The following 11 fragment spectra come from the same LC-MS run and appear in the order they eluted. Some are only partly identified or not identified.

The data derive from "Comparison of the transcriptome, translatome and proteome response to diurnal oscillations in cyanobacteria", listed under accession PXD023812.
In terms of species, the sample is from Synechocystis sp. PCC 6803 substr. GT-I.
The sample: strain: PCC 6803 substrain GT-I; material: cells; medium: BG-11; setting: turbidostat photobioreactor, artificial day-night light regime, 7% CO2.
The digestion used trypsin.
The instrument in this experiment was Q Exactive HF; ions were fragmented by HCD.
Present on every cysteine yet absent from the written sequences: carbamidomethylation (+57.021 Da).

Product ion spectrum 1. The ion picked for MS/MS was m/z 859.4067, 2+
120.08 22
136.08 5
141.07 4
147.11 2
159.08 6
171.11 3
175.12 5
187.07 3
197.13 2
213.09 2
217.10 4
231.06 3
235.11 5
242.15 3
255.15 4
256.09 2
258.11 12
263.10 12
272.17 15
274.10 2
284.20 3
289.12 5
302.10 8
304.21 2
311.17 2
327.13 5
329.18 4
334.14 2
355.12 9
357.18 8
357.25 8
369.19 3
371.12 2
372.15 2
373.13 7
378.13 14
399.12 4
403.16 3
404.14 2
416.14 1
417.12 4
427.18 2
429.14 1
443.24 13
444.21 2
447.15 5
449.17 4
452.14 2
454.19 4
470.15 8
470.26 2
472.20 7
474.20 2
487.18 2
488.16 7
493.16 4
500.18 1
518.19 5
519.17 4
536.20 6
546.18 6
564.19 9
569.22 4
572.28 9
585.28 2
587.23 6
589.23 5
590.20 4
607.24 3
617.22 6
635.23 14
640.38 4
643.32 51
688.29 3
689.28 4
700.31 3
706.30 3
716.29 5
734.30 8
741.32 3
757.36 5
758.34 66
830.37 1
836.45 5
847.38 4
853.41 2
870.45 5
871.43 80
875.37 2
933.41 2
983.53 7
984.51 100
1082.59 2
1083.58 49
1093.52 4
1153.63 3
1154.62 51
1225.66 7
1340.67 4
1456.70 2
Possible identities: {"FDDN[+0.9840]AAVIIN[+0.9840]AEGNPR": 0.99}
Mass error: +2.0 ppm
Order taken from the database: F1-D2, G13-N14
Annotation:
immonium F	120.08
int. N[+0.9840]A-CO	159.08
int. AV	171.11
y1	175.12
int. N[+0.9840]A	187.07
int. DD	231.06
a2	235.11
int. AAV	242.15
y2-NH3	255.15
int. N[+0.9840]AA	258.11
b2	263.10
y2	272.17
int. AVI	284.20
int. DN[+0.9840]A	302.10
int. N[+0.9840]AAV	357.18
y3-NH3	369.19
int. AEGN	372.15
int. DN[+0.9840]AA	373.13
b3	378.13
int. DDN[+0.9840]A	417.12
y4	443.24
b4	493.16
a5	536.20
b5-H2O	546.18
b5	564.19
y5	572.28
a6	607.24
b6-H2O	617.22
b6	635.23
y6	643.32
a7	706.30
b7-H2O	716.29
b7	734.30
y7-NH3	741.32
y7	758.34
b8	847.38
y8-H2O	853.41
y8	871.43
y9	984.51
y10	1083.58
y11	1154.62
y12	1225.66
y13	1340.67

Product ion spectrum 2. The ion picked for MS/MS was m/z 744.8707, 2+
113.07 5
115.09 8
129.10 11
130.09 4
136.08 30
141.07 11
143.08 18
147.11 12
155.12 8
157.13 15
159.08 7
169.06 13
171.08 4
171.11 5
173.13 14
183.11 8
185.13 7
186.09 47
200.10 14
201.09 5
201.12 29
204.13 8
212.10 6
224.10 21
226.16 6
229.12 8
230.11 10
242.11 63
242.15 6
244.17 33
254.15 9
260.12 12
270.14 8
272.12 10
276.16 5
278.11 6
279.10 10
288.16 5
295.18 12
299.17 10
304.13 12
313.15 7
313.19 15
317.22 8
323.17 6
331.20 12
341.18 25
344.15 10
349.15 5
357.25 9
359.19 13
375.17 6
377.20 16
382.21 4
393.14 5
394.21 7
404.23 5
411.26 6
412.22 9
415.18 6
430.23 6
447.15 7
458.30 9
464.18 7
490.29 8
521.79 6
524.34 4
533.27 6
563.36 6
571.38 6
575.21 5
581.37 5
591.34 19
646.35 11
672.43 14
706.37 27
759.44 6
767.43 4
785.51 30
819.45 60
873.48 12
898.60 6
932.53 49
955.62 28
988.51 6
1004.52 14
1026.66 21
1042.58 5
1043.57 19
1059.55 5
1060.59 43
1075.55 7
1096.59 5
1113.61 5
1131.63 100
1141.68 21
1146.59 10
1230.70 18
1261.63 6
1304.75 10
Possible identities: {"AAEASAYFDFVIGK": 0.90}
Mass error: -1.9 ppm
Termini: one end was not made by the enzyme
Order taken from the database: Y7-D9, F10-V11
Annotation:
a2	115.09
y1-H2O	129.10
y1-NH3	130.09
immonium Y	136.08
b2	143.08
y1	147.11
y2	204.13
b3	272.12
y3	317.22
y7-H2O^2	404.23
y5	563.36
y8	988.51
y9	1059.55
y10	1146.59

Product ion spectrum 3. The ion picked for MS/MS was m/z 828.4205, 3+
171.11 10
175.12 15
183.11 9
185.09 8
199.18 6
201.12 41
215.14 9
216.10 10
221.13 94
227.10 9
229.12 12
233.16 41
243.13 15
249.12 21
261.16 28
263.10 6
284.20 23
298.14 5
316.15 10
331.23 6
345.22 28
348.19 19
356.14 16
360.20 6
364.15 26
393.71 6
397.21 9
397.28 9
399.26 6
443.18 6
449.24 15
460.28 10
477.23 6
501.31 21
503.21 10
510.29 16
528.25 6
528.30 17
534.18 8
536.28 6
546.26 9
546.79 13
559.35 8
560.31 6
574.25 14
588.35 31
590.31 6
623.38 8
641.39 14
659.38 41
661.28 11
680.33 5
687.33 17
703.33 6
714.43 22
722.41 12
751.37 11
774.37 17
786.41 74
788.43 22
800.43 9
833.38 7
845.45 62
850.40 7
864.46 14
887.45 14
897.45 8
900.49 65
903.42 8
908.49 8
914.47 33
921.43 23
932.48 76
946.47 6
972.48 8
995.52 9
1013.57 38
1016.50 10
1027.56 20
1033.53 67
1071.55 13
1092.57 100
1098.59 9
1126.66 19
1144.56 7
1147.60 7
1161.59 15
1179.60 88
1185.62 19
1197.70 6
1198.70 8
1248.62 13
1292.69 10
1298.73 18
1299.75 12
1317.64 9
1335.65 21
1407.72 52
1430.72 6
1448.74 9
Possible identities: {"FLSPEEFAILSSQTSGEASGVGIR with an M+1 precursor": 0.99}
Order taken from the database: F1-L2, P4-E6, G20-V21, G22-I23
Annotation:
y1	175.12
int. ASG	216.10
a2	233.16
b2	261.16
y3	345.22
b3	348.19
int. PEE	356.14
int. SPEE	443.18
y5	501.31
int. PEEF	503.21
int. PEEFA	574.25
y6	588.35
y7	659.38
int. PEEFAI	687.33
b6	703.33
y8	788.43
y9	845.45
b7	850.40
b8-H2O	903.42
y10-H2O	914.47
b8	921.43
y10	932.48
y19-NH3^2	946.47
b9-H2O	1016.50
y11	1033.53
y12-NH3	1144.56
b10	1147.60
y12	1161.59
y13	1248.62
y14-H2O	1317.64
y14	1335.65
y15-H2O	1430.72
y15	1448.74

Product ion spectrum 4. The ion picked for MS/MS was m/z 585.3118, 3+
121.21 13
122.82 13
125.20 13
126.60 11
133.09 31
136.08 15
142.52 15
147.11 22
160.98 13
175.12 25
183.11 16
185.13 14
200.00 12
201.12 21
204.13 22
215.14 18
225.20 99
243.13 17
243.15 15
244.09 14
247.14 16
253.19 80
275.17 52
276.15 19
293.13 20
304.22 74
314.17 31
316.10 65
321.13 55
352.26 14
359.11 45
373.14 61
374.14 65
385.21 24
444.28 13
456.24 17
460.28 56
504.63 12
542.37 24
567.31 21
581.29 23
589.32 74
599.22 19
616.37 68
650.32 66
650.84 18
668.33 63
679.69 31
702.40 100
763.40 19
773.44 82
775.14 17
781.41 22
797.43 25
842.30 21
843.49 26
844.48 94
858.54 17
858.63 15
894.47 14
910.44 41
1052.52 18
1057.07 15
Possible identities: {"[+27.9949]-IPSTPGSLEAALEALEK": 0.45, "IPS[+27.9949]TPGSLEAALEALEK": 0.20, "IPST[+27.9949]PGSLEAALEALEK": 0.15, "IPSTPGS[+27.9949]LEAALEALEK": 0.05}
Localization is not certain.
Annotation (best match):
y1	147.11
y2	276.15
int. LEA	314.17
int. LEAA	385.21
y4	460.28
b6	581.29
y5	589.32
b7-H2O	650.32
b7	668.33
y6	702.40
b8-H2O	763.40
y7	773.44
b8	781.41
y8	844.48
b11	1052.52

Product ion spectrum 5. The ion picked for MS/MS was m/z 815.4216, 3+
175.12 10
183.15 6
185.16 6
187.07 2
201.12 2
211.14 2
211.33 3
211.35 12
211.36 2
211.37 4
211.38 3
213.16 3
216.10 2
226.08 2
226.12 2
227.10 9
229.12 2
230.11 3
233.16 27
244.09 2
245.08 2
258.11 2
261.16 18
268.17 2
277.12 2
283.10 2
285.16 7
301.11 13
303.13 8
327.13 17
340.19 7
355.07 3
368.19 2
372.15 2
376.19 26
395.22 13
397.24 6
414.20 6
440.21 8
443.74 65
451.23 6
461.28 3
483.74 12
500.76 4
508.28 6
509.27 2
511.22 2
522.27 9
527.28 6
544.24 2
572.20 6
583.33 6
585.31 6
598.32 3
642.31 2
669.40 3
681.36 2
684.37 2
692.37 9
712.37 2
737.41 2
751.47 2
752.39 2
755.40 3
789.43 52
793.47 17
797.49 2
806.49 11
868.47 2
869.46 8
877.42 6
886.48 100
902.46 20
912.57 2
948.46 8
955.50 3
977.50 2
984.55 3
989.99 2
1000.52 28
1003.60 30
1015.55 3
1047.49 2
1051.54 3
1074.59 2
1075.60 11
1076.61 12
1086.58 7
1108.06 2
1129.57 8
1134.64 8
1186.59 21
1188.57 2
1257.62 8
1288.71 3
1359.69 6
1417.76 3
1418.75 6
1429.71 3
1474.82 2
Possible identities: {"FLDLN[+0.9840]GQLLATAGENPPGLAFER": 0.90}
Mass error: +1.9 ppm
Order taken from the database: F1-L2, L4-L8, G18-L19, F21-E22
Annotation:
y1	175.12
int. GE	187.07
int. LD-CO	201.12
int. EN-CO	216.10
int. EN-H2O	226.08
y3^2	226.12
int. LD	229.12
int. TAG	230.11
a2	233.16
int. EN	244.09
int. AGE	258.11
b2	261.16
int. PGL	268.17
int. FE	277.12
int. N[+0.9840]GQ	301.11
int. AGEN	372.15
b3	376.19
y7^2	395.22
int. LN[+0.9840]GQ	414.20
y8^2	443.74
y3	451.23
y9^2	500.76
y4	522.27
y6	692.37
y7	789.43
y8-H2O	868.47
y8-NH3	869.46
y8	886.48
b8	902.46
y9	1000.52
b9	1015.55
b10	1086.58
y10	1129.57
y11	1186.59
y12	1257.62
y14	1429.71

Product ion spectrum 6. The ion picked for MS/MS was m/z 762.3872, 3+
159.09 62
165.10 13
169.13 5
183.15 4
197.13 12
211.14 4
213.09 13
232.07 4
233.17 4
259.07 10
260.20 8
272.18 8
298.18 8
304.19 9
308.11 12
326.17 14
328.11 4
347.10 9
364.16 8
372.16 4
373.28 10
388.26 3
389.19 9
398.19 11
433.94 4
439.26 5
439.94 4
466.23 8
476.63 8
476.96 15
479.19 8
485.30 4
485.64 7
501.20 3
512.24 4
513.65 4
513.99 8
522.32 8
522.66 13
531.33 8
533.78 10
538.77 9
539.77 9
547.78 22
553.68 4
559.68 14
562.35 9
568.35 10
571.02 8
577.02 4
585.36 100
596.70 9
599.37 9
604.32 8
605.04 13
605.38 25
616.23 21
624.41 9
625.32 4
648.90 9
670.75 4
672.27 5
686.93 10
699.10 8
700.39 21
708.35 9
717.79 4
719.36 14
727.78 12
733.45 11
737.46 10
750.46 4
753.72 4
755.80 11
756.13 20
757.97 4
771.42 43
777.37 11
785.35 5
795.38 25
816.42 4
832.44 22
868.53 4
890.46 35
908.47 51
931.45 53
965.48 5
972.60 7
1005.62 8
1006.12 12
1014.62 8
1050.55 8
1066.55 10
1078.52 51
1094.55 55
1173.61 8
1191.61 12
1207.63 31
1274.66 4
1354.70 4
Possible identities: {"[+26.0157]-LGTICHSLWLFCADPDLLK": 0.80, "something unlisted": 0.20}
Annotation:
immonium W	159.09
a2	169.13
b2	197.13
int. DP	213.09
int. CA	232.07
y2	260.20
b3	298.18
int. FC	308.11
int. PDL	326.17
int. DPD	328.11
int. CAD	347.10
y3	373.28
b7-H2O^2	389.19
b7^2	398.19
int. PDLL	439.26
y8^2	466.23
b9-H2O^2	538.77
y9^2	539.77
b9^2	547.78
y5	585.36
b10^2	604.32
y6	700.39
b6	708.35
y7	771.42
b7-H2O	777.37
b7	795.38
b8-H2O	890.46
b8	908.47
y8	931.45
a9	1066.55
y9	1078.52
b9	1094.55
y10-H2O	1173.61
y10	1191.61
b10	1207.63
b11	1354.70

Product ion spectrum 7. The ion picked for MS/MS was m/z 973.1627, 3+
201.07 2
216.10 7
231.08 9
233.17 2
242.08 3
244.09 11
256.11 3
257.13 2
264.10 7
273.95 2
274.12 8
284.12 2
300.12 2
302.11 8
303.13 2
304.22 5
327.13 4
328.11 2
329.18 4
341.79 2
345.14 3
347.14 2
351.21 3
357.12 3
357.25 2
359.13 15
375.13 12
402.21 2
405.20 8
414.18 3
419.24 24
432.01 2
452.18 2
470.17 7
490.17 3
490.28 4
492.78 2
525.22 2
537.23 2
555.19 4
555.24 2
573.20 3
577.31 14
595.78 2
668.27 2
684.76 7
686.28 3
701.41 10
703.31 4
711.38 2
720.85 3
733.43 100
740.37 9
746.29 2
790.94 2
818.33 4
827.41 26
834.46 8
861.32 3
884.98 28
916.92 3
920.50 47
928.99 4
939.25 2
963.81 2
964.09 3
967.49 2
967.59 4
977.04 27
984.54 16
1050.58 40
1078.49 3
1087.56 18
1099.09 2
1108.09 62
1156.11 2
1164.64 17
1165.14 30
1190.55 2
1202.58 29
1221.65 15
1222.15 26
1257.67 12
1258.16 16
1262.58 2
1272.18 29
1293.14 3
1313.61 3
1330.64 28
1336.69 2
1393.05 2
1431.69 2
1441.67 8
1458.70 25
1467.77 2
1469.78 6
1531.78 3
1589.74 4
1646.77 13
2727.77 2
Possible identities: {"MN[+0.9840]QTNLDFLATSDPALAAIIDRELQR": 0.50, "MNQ[+0.9840]TNLDFLATSDPALAAIIDRELQR": 0.35}
Localization is not certain.
Annotation (best match):
int. TN	216.10
int. N[+0.9840]Q	244.09
int. DPA	284.12
int. SDP	300.12
int. N[+0.9840]QT-H2O	327.13
int. TNL	329.18
int. N[+0.9840]QT	345.14
a3	347.14
y5^2	351.21
b3-H2O	357.12
b3	375.13
b5-NH3	573.20
b6-NH3	686.28
y5	701.41
b6	703.31
y13^2	733.43
y14^2	790.94
b7	818.33
y15^2	834.46
y16^2	884.98
y17^2	920.50
p-NH3^3	967.49
y18^2	977.04
y19^2	1050.58
b9	1078.49
y20-H2O^2	1099.09
y20^2	1108.09
y21-NH3^2	1156.11
y21^2	1164.64
y21^2 isotope	1165.14
y22^2	1221.65
y22^2 isotope	1222.15
y23^2	1272.18

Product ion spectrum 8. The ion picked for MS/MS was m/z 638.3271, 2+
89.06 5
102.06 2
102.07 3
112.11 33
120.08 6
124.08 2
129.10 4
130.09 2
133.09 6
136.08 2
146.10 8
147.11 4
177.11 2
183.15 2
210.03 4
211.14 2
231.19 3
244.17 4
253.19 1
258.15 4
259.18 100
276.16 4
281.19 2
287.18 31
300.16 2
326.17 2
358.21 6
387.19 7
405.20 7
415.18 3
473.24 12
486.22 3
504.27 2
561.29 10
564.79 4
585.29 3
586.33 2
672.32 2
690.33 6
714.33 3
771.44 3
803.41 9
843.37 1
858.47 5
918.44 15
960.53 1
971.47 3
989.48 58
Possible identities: {"[+26.0157]-FLADLEGVEEK": 0.70, "something unlisted": 0.30}
Annotation:
immonium E	102.06
immonium F	120.08
y1-H2O	129.10
y1-NH3	130.09
a1	146.10
y1	147.11
y2-H2O	258.15
a2	259.18
y2	276.16
b2	287.18
int. LAD	300.16
b3	358.21
y3-H2O	387.19
y3	405.20
int. DLEG	415.18
b4	473.24
y4	504.27
y5	561.29
b5	586.33
y6-H2O	672.32
y6	690.33
y7	803.41
y8	918.44
y9-H2O	971.47
y9	989.48

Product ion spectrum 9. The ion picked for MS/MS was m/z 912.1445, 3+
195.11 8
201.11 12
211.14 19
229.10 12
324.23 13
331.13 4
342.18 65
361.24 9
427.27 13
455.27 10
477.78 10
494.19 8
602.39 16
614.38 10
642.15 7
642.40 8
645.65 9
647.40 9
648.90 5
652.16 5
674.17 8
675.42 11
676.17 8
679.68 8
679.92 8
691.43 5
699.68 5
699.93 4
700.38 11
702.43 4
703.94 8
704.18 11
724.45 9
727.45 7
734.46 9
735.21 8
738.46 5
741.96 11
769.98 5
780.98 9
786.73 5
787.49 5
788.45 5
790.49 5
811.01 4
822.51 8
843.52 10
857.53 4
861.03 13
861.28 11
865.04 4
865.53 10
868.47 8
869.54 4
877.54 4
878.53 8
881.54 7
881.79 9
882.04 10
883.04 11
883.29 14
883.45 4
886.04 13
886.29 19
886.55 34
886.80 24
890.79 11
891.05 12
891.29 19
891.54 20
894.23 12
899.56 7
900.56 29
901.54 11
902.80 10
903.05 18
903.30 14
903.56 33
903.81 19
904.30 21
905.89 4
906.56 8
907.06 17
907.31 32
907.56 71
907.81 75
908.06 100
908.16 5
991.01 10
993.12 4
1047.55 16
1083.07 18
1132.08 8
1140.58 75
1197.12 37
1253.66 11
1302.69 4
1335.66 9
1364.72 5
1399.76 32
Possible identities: {"MPIIN[+0.9840]ALSDLEHPCQILADLQTIK": 0.99}
Mass error: +1.3 ppm
Order taken from the database: S8-H12, P13-I16, A18-D19, L20-Q21, T22-K24
Annotation:
a2	201.11
b2	229.10
int. PII	324.23
b3	342.18
y3	361.24
a4	427.27
b4	455.27
y5	602.39
y12^2	700.38
y7	788.45
y23^3	868.47
y8	901.54
y17^2	991.01
y18^2	1047.55
y19^2	1083.07
y20^2	1140.58
y21^2	1197.12
y22^2	1253.66
b12	1335.66
y12	1399.76

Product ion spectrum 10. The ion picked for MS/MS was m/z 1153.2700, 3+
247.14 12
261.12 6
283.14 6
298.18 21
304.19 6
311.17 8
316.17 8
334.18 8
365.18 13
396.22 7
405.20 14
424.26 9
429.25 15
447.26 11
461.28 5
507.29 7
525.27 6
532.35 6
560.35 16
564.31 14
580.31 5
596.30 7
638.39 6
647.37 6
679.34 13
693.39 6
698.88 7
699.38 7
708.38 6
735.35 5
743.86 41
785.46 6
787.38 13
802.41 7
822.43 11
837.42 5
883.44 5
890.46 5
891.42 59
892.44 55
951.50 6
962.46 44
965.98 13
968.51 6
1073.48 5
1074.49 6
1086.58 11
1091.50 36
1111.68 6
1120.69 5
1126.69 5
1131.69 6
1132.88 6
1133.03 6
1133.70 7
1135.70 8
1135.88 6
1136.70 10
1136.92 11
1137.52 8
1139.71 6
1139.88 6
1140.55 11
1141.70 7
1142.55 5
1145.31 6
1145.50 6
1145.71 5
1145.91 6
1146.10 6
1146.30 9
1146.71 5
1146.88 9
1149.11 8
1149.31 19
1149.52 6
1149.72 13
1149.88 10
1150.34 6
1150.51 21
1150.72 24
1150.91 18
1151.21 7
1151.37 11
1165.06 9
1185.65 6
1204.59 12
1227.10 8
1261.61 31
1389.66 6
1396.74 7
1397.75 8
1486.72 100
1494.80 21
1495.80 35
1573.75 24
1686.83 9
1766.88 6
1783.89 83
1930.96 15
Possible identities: none found

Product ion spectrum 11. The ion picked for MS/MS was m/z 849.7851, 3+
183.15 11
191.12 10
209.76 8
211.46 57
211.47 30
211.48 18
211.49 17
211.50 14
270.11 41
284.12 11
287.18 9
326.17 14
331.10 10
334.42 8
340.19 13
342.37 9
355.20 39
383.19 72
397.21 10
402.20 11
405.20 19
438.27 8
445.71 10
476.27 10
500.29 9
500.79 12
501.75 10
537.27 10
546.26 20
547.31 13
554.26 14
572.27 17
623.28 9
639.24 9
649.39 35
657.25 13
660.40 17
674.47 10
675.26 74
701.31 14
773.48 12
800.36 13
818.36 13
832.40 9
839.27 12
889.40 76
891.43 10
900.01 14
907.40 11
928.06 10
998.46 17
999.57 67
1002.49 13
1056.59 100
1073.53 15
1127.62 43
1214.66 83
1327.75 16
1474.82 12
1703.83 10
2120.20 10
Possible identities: {"[+26.0157]-AGDLYQSGAIAFLSAGPELLASLEK": 0.80, "something unlisted": 0.20}
Annotation:
b3	270.11
int. GPE	284.12
int. PEL	340.19
a4	355.20
b4	383.19
int. GPEL	397.21
y4	476.27
y9^2	500.29
b5	546.26
y5	547.31
y6	660.40
y7	773.48
b8-H2O	800.36
b8	818.36
b9	889.40
y9	999.57
b10	1002.49
y10	1056.59
b11	1073.53
y11	1127.62
y12	1214.66
y13	1327.75
y14	1474.82